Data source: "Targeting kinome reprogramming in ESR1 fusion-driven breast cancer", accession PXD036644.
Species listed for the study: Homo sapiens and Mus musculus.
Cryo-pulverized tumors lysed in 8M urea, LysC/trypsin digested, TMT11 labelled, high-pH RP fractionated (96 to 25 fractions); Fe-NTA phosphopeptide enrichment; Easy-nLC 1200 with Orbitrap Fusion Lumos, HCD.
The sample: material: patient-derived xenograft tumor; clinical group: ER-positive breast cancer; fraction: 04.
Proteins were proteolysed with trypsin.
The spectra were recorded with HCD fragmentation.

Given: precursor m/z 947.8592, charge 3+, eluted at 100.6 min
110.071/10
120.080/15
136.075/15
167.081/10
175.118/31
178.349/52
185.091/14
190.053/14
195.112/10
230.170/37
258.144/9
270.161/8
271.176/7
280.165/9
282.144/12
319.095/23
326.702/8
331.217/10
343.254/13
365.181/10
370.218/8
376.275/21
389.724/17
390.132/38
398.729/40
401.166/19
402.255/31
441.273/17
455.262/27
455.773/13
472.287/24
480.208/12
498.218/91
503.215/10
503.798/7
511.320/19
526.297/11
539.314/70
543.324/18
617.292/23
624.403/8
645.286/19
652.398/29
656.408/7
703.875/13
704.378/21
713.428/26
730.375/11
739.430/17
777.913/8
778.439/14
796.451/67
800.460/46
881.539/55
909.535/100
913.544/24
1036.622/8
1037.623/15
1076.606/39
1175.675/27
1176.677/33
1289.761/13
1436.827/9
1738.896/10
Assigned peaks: 110.071 -> immonium H, 120.080 -> immonium F, 136.075 -> immonium Y, 167.081 -> PS-H2O internal, 175.118 -> y1, 185.091 -> PS internal, 195.112 -> PP internal, 230.170 -> tag ion, 258.144 -> ISG internal, 270.161 -> b3^2, 271.176 -> y2-NH3, 282.144 -> PPS internal, 326.702 -> b4^2, 331.217 -> b1, 370.218 -> b5^2, 389.724 -> b6-H2O^2, 398.729 -> b6^2, 401.166 -> PSTD internal, 402.255 -> b2, 455.262 -> y4-NH3, 472.287 -> y4, 498.218 -> PPSTD internal, 503.798 -> b8^2, 511.320 -> a3, 526.297 -> y5-NH3, 539.314 -> b3, 543.324 -> y5, 624.403 -> a4, 645.286 -> PPSTDF internal, 652.398 -> b4, 656.408 -> y6, 703.875 -> b12^2, 704.378 -> b12^2+i, 713.428 -> y7, 739.430 -> b5, 778.439 -> b6-H2O, 796.451 -> b6, 800.460 -> y8, 881.539 -> a7, 909.535 -> b7, 913.544 -> y9, 1076.606 -> y10, 1175.675 -> y11, 1176.677 -> y11+i
Possible identities:
1. [+229.1629]-TAHISGLPPSTDFIVYLSGLAPSIR, low, 50%
2. [+229.1629]-TAHISGLPPSTDFIVYLSGIAPSIR, low, 50%
The I/L forms fit the peaks equally well.
Precursor neutral mass: 2840.556 Da